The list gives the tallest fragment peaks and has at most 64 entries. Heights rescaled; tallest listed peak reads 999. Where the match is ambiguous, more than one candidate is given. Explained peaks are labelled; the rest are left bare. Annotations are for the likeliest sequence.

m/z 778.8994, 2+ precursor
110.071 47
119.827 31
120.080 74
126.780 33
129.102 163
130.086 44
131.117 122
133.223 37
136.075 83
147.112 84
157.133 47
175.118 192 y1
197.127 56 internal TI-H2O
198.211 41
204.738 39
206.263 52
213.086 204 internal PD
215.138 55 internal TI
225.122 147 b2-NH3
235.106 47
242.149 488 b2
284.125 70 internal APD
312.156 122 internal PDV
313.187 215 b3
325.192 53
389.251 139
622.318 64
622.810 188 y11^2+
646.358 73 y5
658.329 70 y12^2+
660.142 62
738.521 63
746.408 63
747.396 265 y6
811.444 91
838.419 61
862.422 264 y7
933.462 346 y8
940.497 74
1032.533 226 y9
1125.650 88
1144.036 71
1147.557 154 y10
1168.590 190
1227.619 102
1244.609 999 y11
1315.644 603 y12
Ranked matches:
1. IQAPDVADTIETQR (confidence 99%)
Mods: none
Calculated mass: 1555.7842 Da
Error: +0.0 ppm
Explained intensity: 70%
Protein: ATP synthase subunit alpha (atpA, E6MDW1)
Location: 464-477
Taxon: Pseudoramibacter alactolyticus
Measured neutral mass: 1555.784 Da

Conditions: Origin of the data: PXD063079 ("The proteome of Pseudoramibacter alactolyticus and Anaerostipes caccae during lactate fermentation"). The study's record names Anaerostipes caccae and Pseudoramibacter alactolyticus. Protease used: trypsin. Recorded with HCD fragmentation (instrument: Q Exactive).